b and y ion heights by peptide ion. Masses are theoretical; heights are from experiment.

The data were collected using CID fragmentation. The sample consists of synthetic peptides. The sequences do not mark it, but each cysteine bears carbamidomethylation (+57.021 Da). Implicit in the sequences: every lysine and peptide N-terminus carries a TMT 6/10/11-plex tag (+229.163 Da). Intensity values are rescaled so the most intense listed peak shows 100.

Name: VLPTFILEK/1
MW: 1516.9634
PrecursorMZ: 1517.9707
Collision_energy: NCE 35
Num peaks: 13
442.323 8 b2
505.318 6 y2
618.402 16 y3
640.423 7 b4
731.486 9 y4
787.492 27 b5
878.555 10 y5
900.576 44 b6
979.603 2 y6
1013.660 36 b7
1076.655 100 y7
1142.702 62 b8
1189.739 59 y8

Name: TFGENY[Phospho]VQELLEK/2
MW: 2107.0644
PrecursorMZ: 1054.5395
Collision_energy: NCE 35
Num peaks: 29
331.218 22 b1
376.276 90 y1
478.286 43 b2
505.318 72 y2
535.308 24 b3
544.332 1 y7++
618.402 81 y3
664.350 63 b4
665.846 17 y8++
731.486 100 y4
778.393 37 b5
787.389 2 y10++
815.900 5 y11++
860.529 63 y5
889.434 4 y12++
988.588 86 y6
1021.423 53 b6
1087.656 52 y7
1120.491 55 b7
1248.550 42 b8
1330.686 26 y8
1377.593 69 b9
1444.729 67 y9
1490.677 59 b10
1573.771 1 y10
1603.761 51 b11
1630.793 71 y11
1732.803 64 b12
1777.861 36 y12

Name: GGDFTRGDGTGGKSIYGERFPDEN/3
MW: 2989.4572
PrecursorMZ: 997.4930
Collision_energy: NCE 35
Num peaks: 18
459.240 40 b3
518.256 85 b8++
777.353 25 y6
832.941 30 b13++
863.457 10 b6
933.000 10 b15++
963.417 15 y8
978.487 65 y16++
1014.531 5 b16++
1035.506 100 b8
1064.511 5 y18++
1107.563 45 b18++
1126.480 10 y9
1185.614 10 b19++
1250.596 10 b11
1259.148 15 b20++
1266.620 35 y21++
1955.966 10 y16

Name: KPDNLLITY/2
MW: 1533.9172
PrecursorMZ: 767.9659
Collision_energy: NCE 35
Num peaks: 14
283.129 1 y2
457.279 7 b4++
513.821 27 b5++
570.363 89 b6++
587.428 10 b1
626.905 100 b7++
677.429 43 b8++
736.424 2 y6
799.508 11 b3
913.551 1 b4
948.504 3 y8
1026.635 3 b5
1139.719 7 b6
1252.803 4 b7

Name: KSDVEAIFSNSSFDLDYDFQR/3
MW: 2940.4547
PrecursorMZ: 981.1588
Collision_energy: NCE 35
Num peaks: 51
303.178 2 y2
395.247 44 b3++
444.781 9 b4++
450.246 23 y3
509.303 47 b5++
536.241 1 y8++
544.821 82 b6++
565.273 16 y4
587.428 14 b1
601.363 100 b7++
653.291 2 y10++
674.897 69 b8++
718.414 35 b9++
728.336 44 y5
753.828 1 y12++
775.435 42 b10++
789.487 11 b3
797.344 6 y13++
818.951 36 b11++
843.363 36 y6
862.467 27 b12++
870.879 6 y14++
888.555 4 b4
927.421 28 y15++
936.001 14 b13++
956.447 30 y7
962.939 9 y16++
993.515 36 b14++
1017.598 9 b5
1027.461 3 y17++
1050.057 35 b15++
1071.474 36 y8
1088.635 13 b6
1107.570 34 b16++
1189.102 25 b17++
1201.719 27 b7
1218.543 26 y9
1246.615 49 b18++
1305.575 32 y10
1320.150 15 b19++
1348.788 13 b8
1384.179 21 b20++
1392.607 42 y11
1435.820 4 b9
1506.650 18 y12
1549.863 2 b10
1593.682 24 y13
1723.927 4 b12
1740.750 21 y14
1853.834 2 y15
1924.871 1 y16

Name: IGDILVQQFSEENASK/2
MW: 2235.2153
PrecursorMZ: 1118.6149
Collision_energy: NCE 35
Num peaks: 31
343.254 3 b1
376.276 8 y1
400.276 4 b2
463.308 15 y2
515.303 100 b3
534.345 7 y3
628.387 37 b4
648.388 19 y4
741.471 53 b5
777.430 16 y5
840.539 55 b6
906.473 8 y6
947.491 1 y15++
968.598 31 b7
993.505 31 y7
1096.656 24 b8
1140.573 29 y8
1243.725 17 b9
1268.632 23 y9
1330.757 7 b10
1396.691 38 y10
1459.799 9 b11
1495.759 31 y11
1588.842 11 b12
1608.843 21 y12
1702.885 5 b13
1721.927 33 y13
1773.922 7 b14
1836.954 1 y14
1860.954 6 b15
1893.976 10 y15

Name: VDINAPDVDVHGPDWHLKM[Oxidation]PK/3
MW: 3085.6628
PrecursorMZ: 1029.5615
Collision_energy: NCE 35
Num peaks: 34
376.276 8 y1
444.266 42 b2
473.328 33 y2
557.350 17 b3
620.364 8 y3
671.393 25 b4
702.870 17 b11++
707.426 58 y7++
731.380 17 b12++
742.430 42 b5
813.466 17 y9++
837.420 58 b14++
841.976 42 y10++
910.506 25 y11++
930.460 8 b15++
954.509 50 b7
960.040 75 y12++
977.622 42 y4
998.989 17 b16++
1067.088 42 y14++
1090.706 8 y5
1168.605 100 b9
1173.127 42 y16++
1208.646 8 y17++
1234.160 25 b18++
1265.667 25 y18++
1267.673 33 b10
1307.678 25 b19++
1322.209 50 y19++
1379.723 25 y20++
1404.732 33 b11
1413.844 25 y7
1673.833 33 b14
1682.945 8 y10

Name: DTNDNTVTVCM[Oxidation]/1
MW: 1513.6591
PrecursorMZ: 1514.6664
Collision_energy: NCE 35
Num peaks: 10
446.245 1 b2
560.288 7 b3
675.315 94 b4
789.358 23 b5
890.405 45 b6
989.474 93 b7
1090.521 66 b8
1170.477 2 y10
1189.590 100 b9
1349.620 53 b10

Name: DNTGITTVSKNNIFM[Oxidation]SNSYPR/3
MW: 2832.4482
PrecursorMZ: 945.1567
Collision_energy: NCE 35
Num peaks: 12
730.393 33 b5
738.427 67 b10++
795.449 67 b11++
852.470 100 b12++
870.377 33 y7
901.956 33 y13++
909.012 100 b13++
982.546 100 b14++
1017.446 33 y8
1052.538 33 y16++
1156.601 33 b17++
1244.573 33 y10